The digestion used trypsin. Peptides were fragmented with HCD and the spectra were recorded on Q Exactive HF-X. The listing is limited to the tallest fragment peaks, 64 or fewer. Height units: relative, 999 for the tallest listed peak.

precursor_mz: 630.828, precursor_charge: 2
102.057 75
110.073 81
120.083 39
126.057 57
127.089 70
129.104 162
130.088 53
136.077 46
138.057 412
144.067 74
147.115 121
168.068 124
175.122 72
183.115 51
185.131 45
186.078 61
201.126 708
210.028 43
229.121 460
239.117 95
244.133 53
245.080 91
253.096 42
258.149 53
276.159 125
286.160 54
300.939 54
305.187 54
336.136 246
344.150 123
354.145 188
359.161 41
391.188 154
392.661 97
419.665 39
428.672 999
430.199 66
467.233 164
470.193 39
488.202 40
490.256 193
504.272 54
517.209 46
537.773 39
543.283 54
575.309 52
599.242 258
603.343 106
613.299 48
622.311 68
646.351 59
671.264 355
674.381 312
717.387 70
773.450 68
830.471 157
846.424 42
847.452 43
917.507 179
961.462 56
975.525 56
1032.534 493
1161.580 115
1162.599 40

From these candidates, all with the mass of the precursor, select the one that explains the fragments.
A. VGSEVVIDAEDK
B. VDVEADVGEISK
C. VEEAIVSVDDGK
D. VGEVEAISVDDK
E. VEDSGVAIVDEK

Choose E, VEDSGVAIVDEK. Number of matched b and y ions: 4 for A, 2 for B, 4 for C, 2 for D and 14 for E.

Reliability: 99%
Peak assignments: Imm-E = 102.06, y1-H2O = 129.10, y1-NH3 = 130.09, y1 = 147.12, AI internal = 185.13, a2 = 201.13, b2 = 229.12, SGV internal = 244.13, ED internal = 245.08, y2-H2O = 258.15, y2 = 276.16, b3 = 344.15, DSGV internal = 359.16, y3 = 391.19, b5-H2O = 470.19, b5 = 488.20, y4 = 490.26, y5 = 603.34, p-NH3++ = 622.31, y6 = 674.38, y7 = 773.45, y8 = 830.47, y9 = 917.51, y10 = 1032.53, y11 = 1161.58